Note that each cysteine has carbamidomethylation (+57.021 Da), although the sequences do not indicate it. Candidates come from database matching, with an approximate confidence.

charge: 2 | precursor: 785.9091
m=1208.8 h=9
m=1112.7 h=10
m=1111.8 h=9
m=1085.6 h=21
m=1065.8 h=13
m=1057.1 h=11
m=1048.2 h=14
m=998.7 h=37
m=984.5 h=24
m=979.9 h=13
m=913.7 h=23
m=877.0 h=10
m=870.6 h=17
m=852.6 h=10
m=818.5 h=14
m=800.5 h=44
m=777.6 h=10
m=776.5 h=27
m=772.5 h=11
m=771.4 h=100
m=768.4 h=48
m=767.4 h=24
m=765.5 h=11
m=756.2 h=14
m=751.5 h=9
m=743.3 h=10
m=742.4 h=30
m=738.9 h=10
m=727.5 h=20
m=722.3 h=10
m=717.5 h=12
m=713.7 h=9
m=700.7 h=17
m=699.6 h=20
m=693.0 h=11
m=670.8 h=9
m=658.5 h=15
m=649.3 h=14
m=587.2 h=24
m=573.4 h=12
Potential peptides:
* ACLDIGAVIATPEQL, probability 0.99
Precursor mass error: -2.3 ppm
Share of listed intensity explained: 45%
Bond coverage: 7 of 14
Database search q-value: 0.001
Precursor neutral mass: 1569.804 Da
Peptide ends: one end was not made by the enzyme
Order not shown by the fragments: A1-D4, G6-A7, P12-L15
Peak annotations: [(587.2, "y5"), (658.5, "y6"), (771.4, "y7"), (870.6, "y8"), (998.7, "y10"), (1111.8, "y11"), (573.4, "b5"), (800.5, "b8"), (913.7, "b9"), (984.5, "b10"), (1085.6, "b11"), (772.5, "y7 M+1")]

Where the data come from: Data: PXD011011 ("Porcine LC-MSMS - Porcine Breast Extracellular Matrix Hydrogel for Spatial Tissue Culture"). The sample was obtained from Sus scrofa domesticus. Recorded for this sample: material: decellularized breast fatty tissue extracellular matrix. Digestion protease: trypsin. Spectra were acquired on LTQ Orbitrap Elite. Expect fragment mass errors of up to 0.5 m/z.